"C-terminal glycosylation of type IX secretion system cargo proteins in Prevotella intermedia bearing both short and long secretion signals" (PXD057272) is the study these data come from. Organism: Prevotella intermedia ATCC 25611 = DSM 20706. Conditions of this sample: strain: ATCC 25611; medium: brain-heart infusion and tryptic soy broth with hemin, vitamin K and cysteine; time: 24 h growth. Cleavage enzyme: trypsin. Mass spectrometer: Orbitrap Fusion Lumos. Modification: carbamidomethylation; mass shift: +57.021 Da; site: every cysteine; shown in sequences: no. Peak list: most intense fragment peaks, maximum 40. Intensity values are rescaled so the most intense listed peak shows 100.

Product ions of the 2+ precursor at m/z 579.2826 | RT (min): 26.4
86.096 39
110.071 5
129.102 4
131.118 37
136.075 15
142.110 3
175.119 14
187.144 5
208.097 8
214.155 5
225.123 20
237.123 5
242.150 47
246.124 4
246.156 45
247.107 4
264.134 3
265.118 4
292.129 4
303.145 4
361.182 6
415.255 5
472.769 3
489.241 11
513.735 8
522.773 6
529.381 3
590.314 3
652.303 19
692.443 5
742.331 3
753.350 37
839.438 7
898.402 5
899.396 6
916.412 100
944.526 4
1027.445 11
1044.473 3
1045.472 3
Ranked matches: {"LQYTYQDAR": "99%"}
PTMs: none
Molecular formula: C51H76N14O17
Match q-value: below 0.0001
Neutral mass: 1156.551 Da
Ions assigned: 86.096 is Imm-L/I; 136.075 is Imm-Y; 175.119 is y1; 214.155 is a2; 225.123 is b2-17; 237.123 is int(YT-28); 242.150 is b2; 246.156 is y2; 247.107 is int(YT-18); 264.134 is int(QY-28); 265.118 is int(YT); 292.129 is int(QY); 361.182 is y3; 489.241 is y4; 513.735 is y8-18(2+); 652.303 is y5; 753.350 is y6; 898.402 is y7-18; 899.396 is y7-17; 916.412 is y7; 1027.445 is y8-17; 1044.473 is y8; 1045.472 is y8 M+1